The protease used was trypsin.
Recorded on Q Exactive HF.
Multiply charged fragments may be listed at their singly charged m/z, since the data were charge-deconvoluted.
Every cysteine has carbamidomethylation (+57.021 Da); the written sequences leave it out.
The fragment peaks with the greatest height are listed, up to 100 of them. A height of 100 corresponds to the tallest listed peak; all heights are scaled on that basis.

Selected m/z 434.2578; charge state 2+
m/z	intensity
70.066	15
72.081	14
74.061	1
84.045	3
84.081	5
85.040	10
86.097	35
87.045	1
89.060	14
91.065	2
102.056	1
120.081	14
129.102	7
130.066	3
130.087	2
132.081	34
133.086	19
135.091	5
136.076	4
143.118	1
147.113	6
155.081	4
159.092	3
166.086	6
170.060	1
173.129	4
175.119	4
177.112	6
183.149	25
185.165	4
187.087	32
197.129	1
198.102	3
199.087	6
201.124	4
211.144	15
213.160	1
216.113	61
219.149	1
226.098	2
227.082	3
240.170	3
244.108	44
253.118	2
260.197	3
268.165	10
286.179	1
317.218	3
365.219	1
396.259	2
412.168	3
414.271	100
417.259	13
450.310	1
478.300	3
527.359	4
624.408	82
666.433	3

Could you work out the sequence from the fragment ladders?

Precursor (2+) at m/z 434.2578: neutral mass 866.501 Da.

With water plus a proton (19.018) as the starting point, the y ladder from the C-terminus reads:
y1 147.113: +128.095 = K
y2 260.197: +113.084 = L/I
y3 317.218: +57.021 = G
y4 414.271: +97.053 = P
y5 527.359: +113.088 = L/I
y6 624.408: +97.049 = P
Difference between MH+ and the last y ion: 243.10 = tentatively D + Q, or E + N, or G + W, order unknown

These singly charged ions give only part of the sequence: [243.10 Da]PLPGLK. L = Leu or Ile.

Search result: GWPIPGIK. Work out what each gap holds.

Gap 243.10 -> GW (243.101)
Whole peptide: calculated 866.501 Da, measured 866.501.

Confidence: 99%
Peak assignments: 70.066 is immonium P, 84.081 is immonium K-NH3, 86.097 is immonium L/I, 129.102 is y1-H2O, 130.087 is y1-NH3, 147.113 is y1, 155.081 is internal PG, 159.092 is immonium W, 183.149 is internal PI-CO, 211.144 is internal PI, 216.113 is a2, 226.098 is b2-H2O, 244.108 is b2, 260.197 is y2, 268.165 is internal IPG, 317.218 is y3, 365.219 is internal PIPG, 396.259 is y4-H2O, 414.271 is y4, 478.300 is internal PIPGI, 527.359 is y5, 624.408 is y6